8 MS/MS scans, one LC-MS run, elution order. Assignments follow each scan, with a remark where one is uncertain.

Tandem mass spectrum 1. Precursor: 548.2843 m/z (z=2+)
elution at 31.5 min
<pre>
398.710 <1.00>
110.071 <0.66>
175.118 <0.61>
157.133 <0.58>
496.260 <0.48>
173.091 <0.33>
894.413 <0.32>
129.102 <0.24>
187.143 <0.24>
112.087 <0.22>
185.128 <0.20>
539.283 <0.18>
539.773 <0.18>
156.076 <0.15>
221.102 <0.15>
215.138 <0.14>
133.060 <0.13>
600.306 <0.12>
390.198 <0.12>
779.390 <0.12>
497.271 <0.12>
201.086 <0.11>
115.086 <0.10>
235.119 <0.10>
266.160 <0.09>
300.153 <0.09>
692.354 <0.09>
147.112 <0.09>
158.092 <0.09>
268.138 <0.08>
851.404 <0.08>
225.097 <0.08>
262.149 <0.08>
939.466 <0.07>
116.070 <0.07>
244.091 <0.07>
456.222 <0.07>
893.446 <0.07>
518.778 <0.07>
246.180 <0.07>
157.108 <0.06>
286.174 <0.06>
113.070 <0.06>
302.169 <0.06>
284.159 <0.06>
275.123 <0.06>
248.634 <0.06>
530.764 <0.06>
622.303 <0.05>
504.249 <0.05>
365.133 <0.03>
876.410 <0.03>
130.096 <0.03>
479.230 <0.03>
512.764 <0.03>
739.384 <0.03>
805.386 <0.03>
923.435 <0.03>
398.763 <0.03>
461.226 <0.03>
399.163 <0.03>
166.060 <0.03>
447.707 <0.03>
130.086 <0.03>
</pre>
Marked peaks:
* 175.118 = y1+ +R
* 262.149 = y2+ +S
* 496.260 = y4+ +PH
* 398.710 = y7++ +SGR
* 456.222 = y8++ +D
* 512.764 = y9++ +L
* 185.128 = b2+ +AL
* 300.153 = b3+ +D
* 600.306 = b6+ +SGR
* 461.226 = b9++ +PHS
* 157.108 = y1-H2O+
* 158.092 = y1-NH3+
* 479.230 = y4-NH3+
* 692.354 = y6-NH3+
* 779.390 = y7-NH3+
* 390.198 = y7-NH3++
* 894.413 = y8-NH3+
* 447.707 = y8-NH3++
* 504.249 = y9-NH3++
* 157.133 = a2+
* 539.283 = p-H2O++
* 539.773 = p-NH3++
* 225.097 = internal HS
* 235.119 = internal PH
* 110.071 = immonium H
* 112.087 = immonium R-NH3
Sequence: ALDSGRPHSR
Match confidence: near certain, 99%
Precursor mass error: -3.7 ppm | Intensity explained: 64% | Bonds covered: 6 of 9 | Observed mass: 1094.554 Da

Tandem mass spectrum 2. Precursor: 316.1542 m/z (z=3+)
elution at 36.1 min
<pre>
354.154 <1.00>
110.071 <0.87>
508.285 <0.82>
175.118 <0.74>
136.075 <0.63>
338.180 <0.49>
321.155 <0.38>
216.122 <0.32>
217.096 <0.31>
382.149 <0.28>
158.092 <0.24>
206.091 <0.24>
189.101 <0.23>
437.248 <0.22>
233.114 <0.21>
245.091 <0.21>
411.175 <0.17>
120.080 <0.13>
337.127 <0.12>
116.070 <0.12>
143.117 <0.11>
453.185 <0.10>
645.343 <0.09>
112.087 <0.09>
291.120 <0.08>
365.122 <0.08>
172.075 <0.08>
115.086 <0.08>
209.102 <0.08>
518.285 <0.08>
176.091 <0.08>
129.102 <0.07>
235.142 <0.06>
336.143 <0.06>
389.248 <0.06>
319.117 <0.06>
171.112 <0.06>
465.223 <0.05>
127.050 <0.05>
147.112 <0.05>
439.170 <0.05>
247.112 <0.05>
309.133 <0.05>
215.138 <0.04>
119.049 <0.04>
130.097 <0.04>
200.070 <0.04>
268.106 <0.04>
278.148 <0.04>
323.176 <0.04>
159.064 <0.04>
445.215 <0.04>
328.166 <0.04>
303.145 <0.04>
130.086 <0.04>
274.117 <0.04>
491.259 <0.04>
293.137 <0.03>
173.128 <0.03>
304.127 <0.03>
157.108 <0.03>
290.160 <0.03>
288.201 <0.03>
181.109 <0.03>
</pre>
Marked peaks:
* 175.118 = y1+ +R
* 338.180 = y2+ +Y
* 437.248 = y3+ +V
* 508.285 = y4+ +A
* 645.343 = y5+ +H
* 323.176 = y5++
* 445.215 = y7++ +N[Ammonia-loss]F
* 439.170 = b4+
* 157.108 = y1-H2O+
* 158.092 = y1-NH3+
* 321.155 = y2-NH3+
* 491.259 = y4-NH3+
* 127.050 = a2+
* 274.117 = a3+
* 411.175 = a4+
* 143.117 = internal AV-CO
* 171.112 = internal AV
* 181.109 = internal HA-CO
* 209.102 = internal HA
* 217.096 = internal N[Ammonia-loss]F-CO
* 245.091 = internal N[Ammonia-loss]F
* 382.149 = internal N[Ammonia-loss]FH
* 453.185 = internal N[Ammonia-loss]FHA
* 110.071 = immonium H
* 112.087 = immonium R-NH3
* 120.080 = immonium F
* 136.075 = immonium Y
Sequence: GN[Ammonia-loss]FHAVYR
Match confidence: likely, 70%
Lower-ranked matches: none of these, long shot, 30%
Observed mass: 945.441 Da

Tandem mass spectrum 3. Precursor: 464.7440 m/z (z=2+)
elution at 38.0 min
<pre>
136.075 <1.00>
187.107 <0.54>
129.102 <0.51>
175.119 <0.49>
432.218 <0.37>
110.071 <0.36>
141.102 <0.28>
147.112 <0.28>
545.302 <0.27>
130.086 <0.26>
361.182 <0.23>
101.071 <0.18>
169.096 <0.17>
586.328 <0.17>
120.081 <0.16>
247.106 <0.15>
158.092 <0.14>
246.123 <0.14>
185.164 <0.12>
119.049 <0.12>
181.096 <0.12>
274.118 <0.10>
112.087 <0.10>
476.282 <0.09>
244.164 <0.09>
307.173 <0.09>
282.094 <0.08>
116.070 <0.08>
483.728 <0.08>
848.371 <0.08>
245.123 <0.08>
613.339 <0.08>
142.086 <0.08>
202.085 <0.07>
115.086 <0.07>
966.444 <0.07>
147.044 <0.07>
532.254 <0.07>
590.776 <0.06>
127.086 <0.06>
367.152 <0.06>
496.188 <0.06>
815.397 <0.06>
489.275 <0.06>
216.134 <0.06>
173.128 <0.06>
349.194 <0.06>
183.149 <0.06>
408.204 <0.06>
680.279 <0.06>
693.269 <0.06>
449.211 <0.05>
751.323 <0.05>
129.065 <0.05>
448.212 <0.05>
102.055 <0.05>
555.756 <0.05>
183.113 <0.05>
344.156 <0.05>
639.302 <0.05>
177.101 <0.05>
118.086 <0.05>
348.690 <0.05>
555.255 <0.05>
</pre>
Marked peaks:
* 175.119 = y1+ +R
* 476.282 = y4+ +SIT
* 613.339 = y5+ +H
* 307.173 = y5++
* 815.397 = y7+ +SD
* 408.204 = y7++
* 158.092 = y1-NH3+
* 183.113 = b2-H2O+
* 173.128 = a2+
* 110.071 = immonium H
* 112.087 = immonium R-NH3
Sequence: ISDHSITR
Match confidence: toss-up, 55%
Lower-ranked matches: none of these, toss-up, 45%
Observed mass: 927.473 Da

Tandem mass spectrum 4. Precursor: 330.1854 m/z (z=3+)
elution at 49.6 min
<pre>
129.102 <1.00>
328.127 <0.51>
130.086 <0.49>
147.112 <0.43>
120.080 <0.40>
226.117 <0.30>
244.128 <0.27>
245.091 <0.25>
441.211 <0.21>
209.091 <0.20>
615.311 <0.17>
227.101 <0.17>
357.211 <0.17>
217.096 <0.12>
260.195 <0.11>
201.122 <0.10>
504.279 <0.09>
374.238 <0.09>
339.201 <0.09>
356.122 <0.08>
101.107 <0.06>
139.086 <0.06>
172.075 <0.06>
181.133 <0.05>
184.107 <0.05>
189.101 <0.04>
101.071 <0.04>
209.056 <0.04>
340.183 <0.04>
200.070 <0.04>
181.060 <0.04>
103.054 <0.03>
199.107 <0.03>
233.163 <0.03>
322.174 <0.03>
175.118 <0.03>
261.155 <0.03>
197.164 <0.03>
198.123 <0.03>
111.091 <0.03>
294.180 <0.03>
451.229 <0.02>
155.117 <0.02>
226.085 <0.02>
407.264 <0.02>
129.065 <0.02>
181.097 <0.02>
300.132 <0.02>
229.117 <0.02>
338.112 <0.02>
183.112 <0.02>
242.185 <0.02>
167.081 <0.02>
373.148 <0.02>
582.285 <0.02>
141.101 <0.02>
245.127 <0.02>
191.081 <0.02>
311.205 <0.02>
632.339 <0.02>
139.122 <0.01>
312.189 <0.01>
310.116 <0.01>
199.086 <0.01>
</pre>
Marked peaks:
* 147.112 = y1+ +K
* 260.195 = y2+ +L
* 407.264 = y3+ +F
* 504.279 = y4+ +N[Ammonia-loss]
* 632.339 = y5+ +Q
* 244.128 = b2+ +KD
* 357.211 = b3+ +L
* 582.285 = b5+ +QN[Ammonia-loss]
* 129.102 = y1-H2O+
* 130.086 = y1-NH3+
* 242.185 = y2-H2O+
* 615.311 = y5-NH3+
* 226.117 = b2-H2O+
* 227.101 = b2-NH3+
* 339.201 = b3-H2O+
* 340.183 = b3-NH3+
* 101.107 = a1+
* 201.122 = internal DL-CO
* 217.096 = internal N[Ammonia-loss]F-CO
* 229.117 = internal DL
* 245.091 = internal N[Ammonia-loss]F
* 373.148 = internal QN[Ammonia-loss]F
* 101.071 = immonium Q
* 120.080 = immonium F
Sequence: KDLQN[Ammonia-loss]FLK
Match confidence: toss-up, 45%
Lower-ranked matches: KDLQ[Ammonia-loss]NFLK, long shot, 30%; none of these, long shot, 25%
Localization is not certain.
Observed mass: 987.534 Da

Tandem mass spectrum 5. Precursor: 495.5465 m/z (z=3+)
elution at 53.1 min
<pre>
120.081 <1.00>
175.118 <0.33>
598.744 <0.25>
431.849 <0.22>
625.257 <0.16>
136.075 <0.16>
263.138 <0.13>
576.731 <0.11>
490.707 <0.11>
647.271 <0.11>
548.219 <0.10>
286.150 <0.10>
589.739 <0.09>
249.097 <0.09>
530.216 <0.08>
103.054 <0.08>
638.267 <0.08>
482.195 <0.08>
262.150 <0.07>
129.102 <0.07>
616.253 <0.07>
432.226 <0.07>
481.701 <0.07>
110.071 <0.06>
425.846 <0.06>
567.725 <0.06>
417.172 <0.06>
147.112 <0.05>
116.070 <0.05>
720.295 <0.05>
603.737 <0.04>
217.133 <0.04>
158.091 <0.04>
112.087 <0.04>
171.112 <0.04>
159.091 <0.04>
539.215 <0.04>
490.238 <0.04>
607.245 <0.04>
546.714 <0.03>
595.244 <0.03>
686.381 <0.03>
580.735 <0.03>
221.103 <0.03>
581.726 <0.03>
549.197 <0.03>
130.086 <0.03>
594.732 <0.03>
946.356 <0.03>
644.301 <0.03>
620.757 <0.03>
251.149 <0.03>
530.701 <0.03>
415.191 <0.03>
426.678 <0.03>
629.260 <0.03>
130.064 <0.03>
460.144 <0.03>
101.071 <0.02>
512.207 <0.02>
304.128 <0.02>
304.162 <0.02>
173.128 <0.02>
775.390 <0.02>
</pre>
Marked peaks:
* 175.118 = y1+ +R
* 304.162 = y2+ +E
* 432.226 = y3+ +Q
* 644.301 = y5+ +PD
* 620.757 = y10++
* 158.091 = y1-NH3+
* 286.150 = y2-H2O+
* 415.191 = y3-NH3+
* 530.216 = y4-NH3+
* 217.133 = a2+
* 101.071 = immonium Q
* 112.087 = immonium R-NH3
* 120.081 = immonium F
Sequence: FPTDQLTPDQER and a calcium ion in place of two protons (+37.947 Da), position not fixed by the fragments
Match confidence: toss-up, 40%
Lower-ranked matches: none of these, toss-up, 60%
Observed mass: 1483.618 Da

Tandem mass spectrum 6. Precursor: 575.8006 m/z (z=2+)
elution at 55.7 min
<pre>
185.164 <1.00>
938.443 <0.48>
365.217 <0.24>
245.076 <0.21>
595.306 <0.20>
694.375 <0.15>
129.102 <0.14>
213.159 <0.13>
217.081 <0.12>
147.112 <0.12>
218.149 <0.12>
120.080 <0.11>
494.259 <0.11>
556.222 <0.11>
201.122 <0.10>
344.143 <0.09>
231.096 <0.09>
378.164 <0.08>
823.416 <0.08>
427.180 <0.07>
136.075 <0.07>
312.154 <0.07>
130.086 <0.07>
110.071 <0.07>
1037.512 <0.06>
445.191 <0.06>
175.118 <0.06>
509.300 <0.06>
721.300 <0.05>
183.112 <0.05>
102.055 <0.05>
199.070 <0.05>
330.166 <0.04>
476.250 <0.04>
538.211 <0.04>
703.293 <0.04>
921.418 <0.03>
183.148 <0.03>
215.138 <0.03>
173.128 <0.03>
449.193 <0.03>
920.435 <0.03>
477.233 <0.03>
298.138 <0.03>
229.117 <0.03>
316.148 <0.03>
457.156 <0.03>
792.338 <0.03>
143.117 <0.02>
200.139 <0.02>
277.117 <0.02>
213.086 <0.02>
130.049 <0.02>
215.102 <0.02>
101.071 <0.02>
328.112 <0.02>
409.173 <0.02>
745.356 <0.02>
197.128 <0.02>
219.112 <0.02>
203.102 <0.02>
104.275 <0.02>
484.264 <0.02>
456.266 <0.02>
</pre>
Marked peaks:
* 147.112 = y1+ +K
* 595.306 = y5+
* 694.375 = y6+ +V
* 245.076 = b2+ +DE
* 344.143 = b3+ +V
* 129.102 = y1-H2O+
* 130.086 = y1-NH3+
* 823.416 = b8-H2O+
* 217.081 = a2+
* 316.148 = a3+
* 102.055 = immonium E
* 136.075 = immonium Y
Sequence: DEVLVDIGYK
Match confidence: likely, 80%
Lower-ranked matches: none of these, long shot, 20%
Observed mass: 1149.587 Da

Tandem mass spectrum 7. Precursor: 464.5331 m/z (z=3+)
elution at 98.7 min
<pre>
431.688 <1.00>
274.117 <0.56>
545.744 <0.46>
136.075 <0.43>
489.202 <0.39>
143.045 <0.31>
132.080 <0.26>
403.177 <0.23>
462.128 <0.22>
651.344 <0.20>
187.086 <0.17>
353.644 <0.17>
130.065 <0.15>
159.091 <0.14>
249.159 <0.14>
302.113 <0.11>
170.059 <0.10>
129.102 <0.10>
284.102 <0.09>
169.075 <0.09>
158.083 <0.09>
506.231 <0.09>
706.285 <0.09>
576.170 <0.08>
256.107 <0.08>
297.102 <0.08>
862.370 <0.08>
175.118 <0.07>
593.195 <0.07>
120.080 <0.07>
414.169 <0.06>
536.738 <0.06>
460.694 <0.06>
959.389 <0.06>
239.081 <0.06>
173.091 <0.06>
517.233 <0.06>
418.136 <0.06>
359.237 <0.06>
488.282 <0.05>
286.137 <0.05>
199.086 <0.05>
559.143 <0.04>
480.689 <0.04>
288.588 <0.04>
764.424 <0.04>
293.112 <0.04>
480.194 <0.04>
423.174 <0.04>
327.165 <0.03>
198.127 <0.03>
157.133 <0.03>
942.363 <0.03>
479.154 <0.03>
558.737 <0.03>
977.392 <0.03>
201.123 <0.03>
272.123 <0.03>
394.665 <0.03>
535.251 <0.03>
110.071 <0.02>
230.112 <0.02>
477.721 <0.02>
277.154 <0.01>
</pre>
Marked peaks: none made
Sequence: no peptide assigned
Observed mass: 1390.577 Da

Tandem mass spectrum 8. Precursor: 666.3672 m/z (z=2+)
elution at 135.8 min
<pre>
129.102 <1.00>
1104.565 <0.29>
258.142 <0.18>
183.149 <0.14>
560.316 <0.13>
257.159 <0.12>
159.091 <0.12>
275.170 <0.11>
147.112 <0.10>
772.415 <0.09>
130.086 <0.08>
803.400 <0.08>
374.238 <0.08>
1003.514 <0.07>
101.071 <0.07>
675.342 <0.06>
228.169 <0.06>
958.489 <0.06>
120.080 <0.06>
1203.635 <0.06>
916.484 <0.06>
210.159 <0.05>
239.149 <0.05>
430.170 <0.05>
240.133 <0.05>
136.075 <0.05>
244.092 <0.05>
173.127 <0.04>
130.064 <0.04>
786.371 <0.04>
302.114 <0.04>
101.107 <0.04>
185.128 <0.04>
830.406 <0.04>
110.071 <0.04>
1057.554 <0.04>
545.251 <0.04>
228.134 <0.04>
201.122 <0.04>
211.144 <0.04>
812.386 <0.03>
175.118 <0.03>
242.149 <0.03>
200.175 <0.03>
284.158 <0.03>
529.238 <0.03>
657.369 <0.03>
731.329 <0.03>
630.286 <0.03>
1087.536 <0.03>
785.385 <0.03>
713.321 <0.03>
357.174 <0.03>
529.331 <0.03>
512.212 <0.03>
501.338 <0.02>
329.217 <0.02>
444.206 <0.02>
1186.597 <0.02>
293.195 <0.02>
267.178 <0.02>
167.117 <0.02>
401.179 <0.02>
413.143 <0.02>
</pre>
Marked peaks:
* 147.112 = y1+ +K
* 275.170 = y2+ +Q
* 374.238 = y3+ +V
* 560.316 = y4+ +W
* 675.342 = y5+ +D
* 803.400 = y6+ +Q
* 916.484 = y7+ +I
* 1003.514 = y8+ +S
* 1104.565 = y9+ +T
* 1203.635 = y10+ +V
* 228.169 = b2+ +KV
* 329.217 = b3+ +T
* 529.331 = b5+ +SI
* 772.415 = b7+ +QD
* 958.489 = b8+ +W
* 1057.554 = b9+ +V
* 129.102 = y1-H2O+
* 130.086 = y1-NH3+
* 257.159 = y2-H2O+
* 258.142 = y2-NH3+
* 785.385 = y6-H2O+
* 786.371 = y6-NH3+
* 1087.536 = y9-NH3+
* 1186.597 = y10-NH3+
* 210.159 = b2-H2O+
* 211.144 = b2-NH3+
* 101.107 = a1+
* 200.175 = a2+
* 501.338 = a5+
* 173.127 = internal VT-CO
* 201.122 = internal VT
* 228.134 = internal VQ
* 242.149 = internal IQ
* 244.092 = internal QD
* 302.114 = internal DW
* 357.174 = internal IQD
* 401.179 = internal DWV
* 430.170 = internal QDW
* 444.206 = internal SIQD
* 529.238 = internal QDWV
* 101.071 = immonium Q
* 159.091 = immonium W
Sequence: KVTSIQDWVQK
Match confidence: near certain, 99%
Precursor mass error: -3.5 ppm | Intensity explained: 81% | Bonds covered: 10 of 10 | Observed mass: 1330.720 Da

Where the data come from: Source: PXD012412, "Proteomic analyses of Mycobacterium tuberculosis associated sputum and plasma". The study's record names Mycobacterium tuberculosis and Homo sapiens. Sample details: extract: FASP tryptic digest. The proteins were cleaved with trypsin. The peptide ions were fragmented by HCD; the mass spectrometer was Q Exactive.